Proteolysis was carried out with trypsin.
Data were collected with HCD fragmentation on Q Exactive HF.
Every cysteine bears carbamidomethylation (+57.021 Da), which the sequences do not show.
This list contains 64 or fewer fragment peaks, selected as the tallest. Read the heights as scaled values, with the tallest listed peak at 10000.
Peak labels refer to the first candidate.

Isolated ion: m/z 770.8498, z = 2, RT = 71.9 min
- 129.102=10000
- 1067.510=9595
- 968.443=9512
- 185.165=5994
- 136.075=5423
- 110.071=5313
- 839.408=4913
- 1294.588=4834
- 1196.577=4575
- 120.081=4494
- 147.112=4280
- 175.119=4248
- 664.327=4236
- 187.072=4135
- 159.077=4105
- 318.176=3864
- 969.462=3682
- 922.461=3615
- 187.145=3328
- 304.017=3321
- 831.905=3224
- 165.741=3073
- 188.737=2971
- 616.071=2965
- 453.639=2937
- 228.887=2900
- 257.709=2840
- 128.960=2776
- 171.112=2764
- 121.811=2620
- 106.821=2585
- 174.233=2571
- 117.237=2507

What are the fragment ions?
120.08,immonium F
129.10,y1-H2O
147.11,y1
159.08,a2
187.07,b2
318.18,y3
839.41,y7
968.44,y8
1067.51,y9
1196.58,y10

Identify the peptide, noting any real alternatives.
1. DAGTEVEFCTIGNK	very high

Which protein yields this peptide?
ATP synthase gamma chain (atpG, A0A9E4T2C2, Candidatus Thiodiazotropha), residues 108 to 121.

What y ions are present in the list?
y1, y3, y7, y8, y9 and y10.

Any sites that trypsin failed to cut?
No.

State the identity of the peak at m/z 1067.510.
m/z 1067.510, ion y9, the last 9 residues (VEFCTIGNK), charge 1+.